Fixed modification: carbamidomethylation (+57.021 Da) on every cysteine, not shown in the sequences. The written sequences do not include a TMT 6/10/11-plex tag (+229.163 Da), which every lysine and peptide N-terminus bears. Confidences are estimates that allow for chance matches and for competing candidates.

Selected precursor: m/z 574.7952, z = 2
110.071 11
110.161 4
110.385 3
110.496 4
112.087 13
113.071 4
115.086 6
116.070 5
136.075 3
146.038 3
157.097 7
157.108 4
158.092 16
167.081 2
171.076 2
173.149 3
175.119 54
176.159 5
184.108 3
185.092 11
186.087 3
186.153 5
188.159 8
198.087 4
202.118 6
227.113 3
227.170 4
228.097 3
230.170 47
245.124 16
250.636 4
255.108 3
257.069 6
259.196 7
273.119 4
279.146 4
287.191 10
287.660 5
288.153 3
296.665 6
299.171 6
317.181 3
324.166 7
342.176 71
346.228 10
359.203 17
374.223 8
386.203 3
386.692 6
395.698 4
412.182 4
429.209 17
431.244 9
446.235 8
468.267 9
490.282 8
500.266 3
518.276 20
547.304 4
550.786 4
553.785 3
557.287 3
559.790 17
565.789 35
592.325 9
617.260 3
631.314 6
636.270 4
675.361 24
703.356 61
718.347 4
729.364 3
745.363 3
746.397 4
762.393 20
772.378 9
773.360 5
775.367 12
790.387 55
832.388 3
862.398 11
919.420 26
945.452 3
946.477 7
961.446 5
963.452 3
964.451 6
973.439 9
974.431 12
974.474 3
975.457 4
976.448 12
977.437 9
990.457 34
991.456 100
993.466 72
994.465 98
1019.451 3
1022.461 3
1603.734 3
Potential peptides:
- GSGSGQSPSR | 99%
Calculated monoisotopic mass: 1147.5785 Da | Precursor error: -2.3 ppm | Matched intensity: 48% | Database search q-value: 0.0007 | Species: Homo sapiens | Measured neutral mass: 1147.576 Da | Specificity: one end was not made by the enzyme | Order not fixed by the main ion series: G5-Q6, P8-S9
Interpreted peaks: 112.087 = immonium R-NH3, 157.108 = y(1)-H2O, 158.092 = y(1)-NH3, 175.119 = y(1), 230.170 = tag ion, 245.124 = y(2)-NH3, 255.108 = SGQ-H2O internal, 259.196 = a(1), 273.119 = SGQ internal, 287.191 = b(1), 342.176 = y(3)-NH3, 346.228 = a(2), 359.203 = y(3), 374.223 = b(2), 429.209 = y(4)-NH3, 431.244 = b(3), 446.235 = y(4), 490.282 = a(4), 500.266 = b(4)-H2O, 518.276 = b(4), 557.287 = b(5)-H2O, 565.789 = prec-H2O++, 631.314 = y(6), 675.361 = a(6), 703.356 = b(6), 718.347 = y(7), 762.393 = a(7), 772.378 = b(7)-H2O, 773.360 = b(7)-NH3, 775.367 = y(8), 790.387 = b(7), 862.398 = y(9), 946.477 = a(9), 974.474 = b(9)

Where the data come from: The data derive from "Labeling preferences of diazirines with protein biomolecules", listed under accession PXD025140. Biological source: Homo sapiens. Probe-treated SK-N-SH cells UV-irradiated, lysed, biotin-tagged, streptavidin-enriched, on-bead trypsin digestion, TMT labelling, fractionation; nanoLC C18 (PepMap, 120 min gradient), Orbitrap Fusion HCD data-dependent MS/MS. Peptides were produced with trypsin as the protease. Peptides were fragmented with HCD and the spectra were recorded on Orbitrap Fusion.